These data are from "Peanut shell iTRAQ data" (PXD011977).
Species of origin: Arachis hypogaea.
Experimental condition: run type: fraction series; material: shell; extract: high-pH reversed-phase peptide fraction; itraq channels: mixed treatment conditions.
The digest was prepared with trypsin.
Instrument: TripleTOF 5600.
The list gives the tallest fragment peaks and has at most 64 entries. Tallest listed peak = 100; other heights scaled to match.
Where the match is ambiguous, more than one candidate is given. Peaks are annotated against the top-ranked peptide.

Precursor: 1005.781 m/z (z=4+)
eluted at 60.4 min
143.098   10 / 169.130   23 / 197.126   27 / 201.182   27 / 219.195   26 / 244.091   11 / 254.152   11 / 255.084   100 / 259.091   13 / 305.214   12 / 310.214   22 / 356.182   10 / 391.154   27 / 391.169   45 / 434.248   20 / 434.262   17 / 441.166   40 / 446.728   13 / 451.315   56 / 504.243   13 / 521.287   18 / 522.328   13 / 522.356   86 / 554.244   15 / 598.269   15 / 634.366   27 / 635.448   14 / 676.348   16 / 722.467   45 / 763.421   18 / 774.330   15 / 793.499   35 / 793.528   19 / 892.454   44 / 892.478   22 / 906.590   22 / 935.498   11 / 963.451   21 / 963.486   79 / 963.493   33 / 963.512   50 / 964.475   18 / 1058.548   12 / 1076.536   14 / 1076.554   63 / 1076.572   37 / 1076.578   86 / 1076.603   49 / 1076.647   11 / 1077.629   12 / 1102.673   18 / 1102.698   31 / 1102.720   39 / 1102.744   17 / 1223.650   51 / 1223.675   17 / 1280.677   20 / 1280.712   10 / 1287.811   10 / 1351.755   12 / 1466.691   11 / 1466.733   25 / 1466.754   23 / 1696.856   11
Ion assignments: y2 = 522.356, b7 = 1076.578, y1 = 451.315, b8 = 1223.650, y4 = 722.467, b5 = 892.454, y8 = 1102.720, y5 = 793.499, b6 = 963.493, b3 = 634.366, b11 = 1466.733, int. PVI = 310.214, y6 = 906.590, b9 = 1280.677, b4 = 763.421, b2 = 521.287, b1 = 434.262, y3 = 635.448, b7-H2O = 1058.548, intact tag = 305.214, b13 = 1696.856, int. GAD = 244.091, a6 = 935.498, y11 = 1287.811
Possible sequences:
* (+304.21)-ESIEEALFGADMVFVTAGMGGGTGTGGAPVIASIAK(+304.21) | 0.99
Modified residues: an iTRAQ 8-plex tag on the N-terminus and an iTRAQ 8-plex tag on K36
Molecular formula: C163[13C]14H287N43[15N]2O56S2
Explained intensity: 42%
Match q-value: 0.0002
Order taken from the database: A10-D11, M12-V13, F14-T25, G26-A28, P29-V30